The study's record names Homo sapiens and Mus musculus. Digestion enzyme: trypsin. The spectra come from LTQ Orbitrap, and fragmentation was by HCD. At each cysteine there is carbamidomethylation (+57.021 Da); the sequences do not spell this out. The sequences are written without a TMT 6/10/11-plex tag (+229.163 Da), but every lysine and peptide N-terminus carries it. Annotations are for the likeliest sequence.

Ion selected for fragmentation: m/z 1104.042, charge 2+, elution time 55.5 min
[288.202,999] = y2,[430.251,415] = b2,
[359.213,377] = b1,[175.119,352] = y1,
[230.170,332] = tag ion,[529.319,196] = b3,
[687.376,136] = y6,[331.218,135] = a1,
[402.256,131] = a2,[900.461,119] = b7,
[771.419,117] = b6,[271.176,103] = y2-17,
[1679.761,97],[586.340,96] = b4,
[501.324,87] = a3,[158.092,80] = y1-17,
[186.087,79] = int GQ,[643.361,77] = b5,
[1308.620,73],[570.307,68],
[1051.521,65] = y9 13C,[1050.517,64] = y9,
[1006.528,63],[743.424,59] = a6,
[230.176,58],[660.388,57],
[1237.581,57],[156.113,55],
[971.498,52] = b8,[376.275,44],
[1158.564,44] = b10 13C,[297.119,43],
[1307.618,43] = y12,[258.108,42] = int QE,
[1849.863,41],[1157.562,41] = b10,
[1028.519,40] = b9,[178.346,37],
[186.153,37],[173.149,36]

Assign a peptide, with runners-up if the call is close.
EAVGGQEAGESFEGQVDLR
Chance of being right: 99%
Next best: nothing close

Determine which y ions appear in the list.
y1, y2, y6, y9 and y12.

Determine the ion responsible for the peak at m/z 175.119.
The identity of the m/z 175.119 peak is y1: the last residue (R), charge 1+.

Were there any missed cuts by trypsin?
No missed sites.